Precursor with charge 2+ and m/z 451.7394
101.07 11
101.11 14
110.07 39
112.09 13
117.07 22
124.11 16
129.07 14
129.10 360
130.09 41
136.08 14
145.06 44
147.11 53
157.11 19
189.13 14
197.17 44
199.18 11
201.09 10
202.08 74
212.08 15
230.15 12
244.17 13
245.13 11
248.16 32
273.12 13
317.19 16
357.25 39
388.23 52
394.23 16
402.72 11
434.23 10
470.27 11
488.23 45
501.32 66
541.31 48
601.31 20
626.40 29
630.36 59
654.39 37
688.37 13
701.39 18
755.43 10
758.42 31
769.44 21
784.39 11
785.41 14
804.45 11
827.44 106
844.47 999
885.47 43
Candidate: SGGAELAQR[Methyl]
How sure: 0.90
Molecular formula: C36H63N13O14
Precursor mass error: +2.8 ppm
Explained intensity: 16%
From protein: Vegetative protein 296 (sufC, P80866)
Location: 229-237
Protein's organism: Bacillus subtilis
Neutral mass: 901.464 Da
Peak annotations: 189.13 y(1); 317.19 y(2); 388.23 y(3); 501.32 y(4); 630.36 y(5); 701.39 y(6); 758.42 y(7); 145.06 b(2); 202.08 b(3); 273.12 b(4); 117.07 a(2); 245.13 a(4); 101.07 immonium Q

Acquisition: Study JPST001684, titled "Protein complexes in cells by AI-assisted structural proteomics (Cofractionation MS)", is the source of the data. Origin (species): Bacillus subtilis subsp. subtilis str. 168. Experimental condition: strain: 168. Enzyme used for proteolysis: trypsin. Instrument of acquisition: Q Exactive.